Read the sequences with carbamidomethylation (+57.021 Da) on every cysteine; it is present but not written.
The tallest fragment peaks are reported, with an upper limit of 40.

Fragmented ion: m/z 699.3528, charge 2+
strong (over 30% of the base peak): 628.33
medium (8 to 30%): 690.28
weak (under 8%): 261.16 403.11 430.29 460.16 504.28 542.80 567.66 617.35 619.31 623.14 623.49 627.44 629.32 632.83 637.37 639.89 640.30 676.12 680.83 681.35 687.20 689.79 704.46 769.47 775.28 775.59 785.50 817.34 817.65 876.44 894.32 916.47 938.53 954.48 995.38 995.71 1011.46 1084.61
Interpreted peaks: 504.28 y4, 617.35 y5, 704.46 y6, 775.28 y7, 938.53 y8, 995.38 y9, 628.33 y11^2, 403.11 b4, 460.16 b5, 623.14 b6, 894.32 b9, 876.44 b9-H2O, 690.28 precursor-H2O^2
Assignment: AAPYGYASIDLTR - 99%
Modifications: none; Formula: C63H96N16O20; Theoretical neutral mass: 1396.6987 Da; Precursor error: -5.5 ppm; Matched intensity: 59%; Backbone bonds with an ion: 7 of 12; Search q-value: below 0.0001; Taxon: Prymnesium parvum; Precursor neutral mass: 1396.691 Da

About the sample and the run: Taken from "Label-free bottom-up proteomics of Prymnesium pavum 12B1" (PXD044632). The sample derives from Prymnesium parvum. Sample details: strain: 12B1; material: lyophilized cell pellet; extract: tryptic peptides (urea/SDS lysate). Proteolytic enzyme: trypsin. For these measurements the instrument was Orbitrap Fusion and fragmentation was done by CID. Low-resolution MS/MS; allow 0.5 m/z on fragment masses.